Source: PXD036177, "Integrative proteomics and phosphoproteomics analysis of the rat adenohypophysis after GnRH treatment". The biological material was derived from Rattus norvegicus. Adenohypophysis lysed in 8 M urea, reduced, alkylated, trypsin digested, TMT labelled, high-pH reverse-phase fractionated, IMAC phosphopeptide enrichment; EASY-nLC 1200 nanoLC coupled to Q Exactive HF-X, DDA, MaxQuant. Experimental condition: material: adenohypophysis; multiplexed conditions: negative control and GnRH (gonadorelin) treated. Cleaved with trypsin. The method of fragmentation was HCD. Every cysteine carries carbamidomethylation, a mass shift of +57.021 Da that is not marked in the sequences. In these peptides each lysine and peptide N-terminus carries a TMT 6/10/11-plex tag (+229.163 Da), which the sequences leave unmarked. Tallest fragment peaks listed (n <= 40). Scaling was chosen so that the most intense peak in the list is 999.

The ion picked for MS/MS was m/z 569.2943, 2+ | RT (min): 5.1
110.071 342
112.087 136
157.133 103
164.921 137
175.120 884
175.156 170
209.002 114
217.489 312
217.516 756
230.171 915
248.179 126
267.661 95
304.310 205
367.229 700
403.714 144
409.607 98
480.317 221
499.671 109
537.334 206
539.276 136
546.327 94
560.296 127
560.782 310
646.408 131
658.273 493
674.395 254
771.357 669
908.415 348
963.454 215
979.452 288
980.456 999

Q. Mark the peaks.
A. 175.120 y1 +R, 658.273 y5, 771.357 y6 +L, 367.229 b1 +H, 480.317 b2 +L, 537.334 b3 +G, 674.395 b4 +H, 560.782 precursor-NH3++, 110.071 immonium H, 112.087 immonium R-NH3, 230.171 tag ion

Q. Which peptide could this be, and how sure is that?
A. HLGHCER
Estimated confidence: 0.98

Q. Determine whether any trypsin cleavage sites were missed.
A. No site was missed.

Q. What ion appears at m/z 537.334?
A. That's b3 at m/z 537.334, in other words the first 3 residues (HLG), charge 1+.

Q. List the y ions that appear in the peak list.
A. y1, y5 and y6.